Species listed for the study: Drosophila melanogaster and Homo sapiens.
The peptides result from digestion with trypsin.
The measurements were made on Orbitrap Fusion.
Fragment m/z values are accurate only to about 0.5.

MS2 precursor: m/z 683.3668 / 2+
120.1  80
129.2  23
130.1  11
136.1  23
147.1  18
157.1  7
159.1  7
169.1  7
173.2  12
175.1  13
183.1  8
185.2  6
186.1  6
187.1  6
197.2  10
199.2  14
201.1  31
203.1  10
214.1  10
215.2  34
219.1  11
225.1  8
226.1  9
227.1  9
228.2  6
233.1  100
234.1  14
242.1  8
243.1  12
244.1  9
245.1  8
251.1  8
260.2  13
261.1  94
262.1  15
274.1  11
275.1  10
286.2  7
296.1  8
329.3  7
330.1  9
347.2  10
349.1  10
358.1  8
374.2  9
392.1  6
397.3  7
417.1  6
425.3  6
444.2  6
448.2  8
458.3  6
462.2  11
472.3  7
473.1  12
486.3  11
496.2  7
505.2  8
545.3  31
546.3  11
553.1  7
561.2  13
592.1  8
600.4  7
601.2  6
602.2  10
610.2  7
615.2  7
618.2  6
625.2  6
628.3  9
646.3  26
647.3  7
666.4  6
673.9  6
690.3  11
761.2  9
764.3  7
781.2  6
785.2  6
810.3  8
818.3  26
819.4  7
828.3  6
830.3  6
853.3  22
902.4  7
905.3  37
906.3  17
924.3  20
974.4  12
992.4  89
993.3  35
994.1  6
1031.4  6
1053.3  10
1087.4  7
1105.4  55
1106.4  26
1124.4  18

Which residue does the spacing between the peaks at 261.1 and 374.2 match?
Here the gap is 113.1, a match for leucine or isoleucine (L/I) with its residue mass of 113.1.

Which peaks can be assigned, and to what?
- y1 +K, 147.1
- y2 +L, 260.2
- y3 +S, 347.2
- y4 +T, 448.2
- y5 +P, 545.3
- y6 +T, 646.3
- y7 +D, 761.2
- y8 +G, 818.3
- y9 +S, 905.3
- y10 +S, 992.4
- y11 +I, 1105.4
- b2 +FL, 261.1
- b3 +I, 374.2
- y2-H2O, 242.1
- y3-H2O, 329.3
- y3-NH3, 330.1
- y6-H2O, 628.3
- y10-H2O, 974.4
- y11-H2O, 1087.4
- a2, 233.1
- b2-H2O or y2-NH3, 243.1
- y5 iso1, 546.3
- y6 iso1, 647.3
- y8 iso1, 819.4
- y9 iso1, 906.3
- y10 iso1, 993.3

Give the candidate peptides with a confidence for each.
#1 FLISSGDTPTSLK, 99%

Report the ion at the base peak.
You are looking at a2 at m/z 233.1, which corresponds to the first 2 residues (FL), charge 1+, minus CO.